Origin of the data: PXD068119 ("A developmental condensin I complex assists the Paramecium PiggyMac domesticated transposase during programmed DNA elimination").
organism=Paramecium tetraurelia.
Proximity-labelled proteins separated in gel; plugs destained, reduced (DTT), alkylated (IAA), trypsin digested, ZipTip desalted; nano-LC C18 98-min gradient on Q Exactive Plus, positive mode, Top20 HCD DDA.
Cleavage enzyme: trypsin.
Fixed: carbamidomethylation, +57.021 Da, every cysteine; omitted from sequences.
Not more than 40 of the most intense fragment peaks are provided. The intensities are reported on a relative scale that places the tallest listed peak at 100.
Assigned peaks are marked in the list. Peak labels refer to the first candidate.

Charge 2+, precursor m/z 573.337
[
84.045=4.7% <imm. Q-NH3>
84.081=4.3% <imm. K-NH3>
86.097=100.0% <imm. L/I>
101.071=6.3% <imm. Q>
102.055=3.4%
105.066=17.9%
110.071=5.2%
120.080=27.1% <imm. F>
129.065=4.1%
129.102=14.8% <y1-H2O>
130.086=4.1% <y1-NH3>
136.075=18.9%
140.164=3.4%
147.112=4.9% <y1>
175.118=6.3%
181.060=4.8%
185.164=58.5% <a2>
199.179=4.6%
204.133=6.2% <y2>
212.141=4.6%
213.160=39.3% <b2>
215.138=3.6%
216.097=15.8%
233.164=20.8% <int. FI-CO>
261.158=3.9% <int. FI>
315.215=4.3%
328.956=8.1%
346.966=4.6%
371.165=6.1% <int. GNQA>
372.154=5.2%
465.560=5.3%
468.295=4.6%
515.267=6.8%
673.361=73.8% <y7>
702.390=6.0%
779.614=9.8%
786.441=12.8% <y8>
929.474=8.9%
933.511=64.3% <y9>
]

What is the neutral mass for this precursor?
Multiplying (m/z − 1.00728) by 2 gives a neutral mass of 1144.659 Da.

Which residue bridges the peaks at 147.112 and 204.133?
The match is glycine (G): gap 57.021, residue mass 57.021.

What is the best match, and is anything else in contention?
* IVFIGNQAVGK | very high

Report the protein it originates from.
Uncharacterized protein (GSPATT00028427001, A0BFS5), residues 16 to 26; the same sequence is also encoded elsewhere (other genes: 2).